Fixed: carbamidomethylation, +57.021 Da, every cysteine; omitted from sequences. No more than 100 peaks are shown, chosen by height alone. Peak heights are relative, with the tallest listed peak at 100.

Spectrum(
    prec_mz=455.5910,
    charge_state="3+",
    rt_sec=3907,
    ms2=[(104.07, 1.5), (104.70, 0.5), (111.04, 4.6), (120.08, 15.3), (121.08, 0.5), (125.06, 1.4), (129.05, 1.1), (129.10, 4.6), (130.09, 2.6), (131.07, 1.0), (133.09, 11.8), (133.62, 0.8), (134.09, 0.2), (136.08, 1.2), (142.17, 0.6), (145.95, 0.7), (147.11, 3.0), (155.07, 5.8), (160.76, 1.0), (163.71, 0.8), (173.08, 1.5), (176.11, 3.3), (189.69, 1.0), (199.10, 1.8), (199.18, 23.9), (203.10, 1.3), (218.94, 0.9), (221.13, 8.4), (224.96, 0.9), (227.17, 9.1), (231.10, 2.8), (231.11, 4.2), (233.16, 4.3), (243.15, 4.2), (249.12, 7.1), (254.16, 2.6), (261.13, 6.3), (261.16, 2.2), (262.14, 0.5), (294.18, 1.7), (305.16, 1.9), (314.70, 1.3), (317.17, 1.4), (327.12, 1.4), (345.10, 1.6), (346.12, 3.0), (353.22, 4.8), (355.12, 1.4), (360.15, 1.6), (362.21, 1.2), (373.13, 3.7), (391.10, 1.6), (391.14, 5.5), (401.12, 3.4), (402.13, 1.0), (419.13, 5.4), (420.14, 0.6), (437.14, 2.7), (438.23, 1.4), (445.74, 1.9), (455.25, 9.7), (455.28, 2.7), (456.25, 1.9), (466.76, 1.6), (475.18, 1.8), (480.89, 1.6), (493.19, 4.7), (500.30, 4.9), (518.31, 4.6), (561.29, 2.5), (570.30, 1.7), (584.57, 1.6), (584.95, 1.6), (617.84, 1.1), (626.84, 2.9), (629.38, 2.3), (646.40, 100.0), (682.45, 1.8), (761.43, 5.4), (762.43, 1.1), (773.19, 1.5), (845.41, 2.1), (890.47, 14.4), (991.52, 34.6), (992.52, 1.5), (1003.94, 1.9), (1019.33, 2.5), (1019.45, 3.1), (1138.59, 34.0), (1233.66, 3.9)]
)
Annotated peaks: 147.11 y1 +K; 294.18 y2 +F; 646.40 y5 +PRV; 761.43 y6 +D; 890.47 y7 +E; 445.74 y7^2+; 991.52 y8 +T; 1138.59 y9 +F; 227.17 b2 +IL; 129.10 y1-H2O; 130.09 y1-NH3; 629.38 y5-NH3; 1233.66 y10-H2O; 199.18 a2; 203.10 internal TE-CO; 221.13 internal FT-CO; 231.10 internal TE; 231.11 internal FT-H2O; 233.16 internal LF-CO; 249.12 internal FT; 254.16 internal PR; 261.16 internal LF; 346.12 internal TED; 362.21 internal LFT; 493.19 internal FTED; 500.30 internal PRVF; 120.08 immonium F; 121.08 immonium F iso1; 762.43 y6 iso1; 992.52 y8 iso1
Possible peptides: {"ILFTEDPRVFK": "99%"}
Modified residues: none | Molecular formula: C65H101N15O17 | Mass error: +0.9 ppm | Matched intensity: 68% | Bond coverage: 7 of 10 | Protein match: Intermembrane lipid transfer protein VPS13A (VPS13A, Q96RL7) | Organism: Homo sapiens | Measured neutral mass: 1363.751 Da | Stretches of unproven order: P7-V9

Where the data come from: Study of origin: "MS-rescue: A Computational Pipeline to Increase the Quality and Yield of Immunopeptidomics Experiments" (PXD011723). Sample: Homo sapiens. Immunopeptidomics of the Jurkat T-cell leukemia line, in which HLA class I peptides were isolated after cell lysis with different detergents at concentrations above or below their critical micelle concentration. The data serve to test a computational pipeline that refines peptide-spectrum assignment using the HLA allele binding specificities of the cell line. Protease treatment was omitted before the peptides were measured. Spectrometer: Orbitrap Fusion Lumos.